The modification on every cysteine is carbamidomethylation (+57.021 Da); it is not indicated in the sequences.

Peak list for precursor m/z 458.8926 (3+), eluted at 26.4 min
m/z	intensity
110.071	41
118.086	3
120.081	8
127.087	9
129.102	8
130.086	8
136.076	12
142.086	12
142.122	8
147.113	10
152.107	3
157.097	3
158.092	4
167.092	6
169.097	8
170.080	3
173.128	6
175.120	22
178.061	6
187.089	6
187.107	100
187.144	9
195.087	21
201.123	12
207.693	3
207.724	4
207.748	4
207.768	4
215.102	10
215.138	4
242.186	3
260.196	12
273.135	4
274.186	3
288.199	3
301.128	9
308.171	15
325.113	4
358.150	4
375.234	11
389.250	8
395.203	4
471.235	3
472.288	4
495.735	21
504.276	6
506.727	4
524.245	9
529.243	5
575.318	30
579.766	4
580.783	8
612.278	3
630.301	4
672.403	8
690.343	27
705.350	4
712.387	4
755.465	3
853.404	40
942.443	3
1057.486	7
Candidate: DVLGHYDAETVR - high
Mods: none | Elemental formula: C59H91N17O21 | Calculated mass: 1373.6575 Da | Error: -1.1 ppm | Bond coverage: 10 of 11 | Order not fixed by the main ion series: D1-V2
Labelled peaks:
ion	m/z
H immonium	110.071
Y immonium	136.076
y1-17	158.092
internal GH-28	167.092
internal TV-28	173.128
y1	175.120
a2	187.107
internal GH	195.087
internal TV	201.123
b2	215.102
internal HY-28	273.135
y2	274.186
internal HY	301.128
internal LGH	308.171
internal GHY	358.150
y3	375.234
internal LGHY	471.235
y8^2	495.735
y4	504.276
y9^2	524.245
y5	575.318
y10^2	580.783
y6	690.343
y7	853.404

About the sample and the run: Proteolysis was carried out with trypsin. Instrument: Q Exactive; fragmentation: HCD.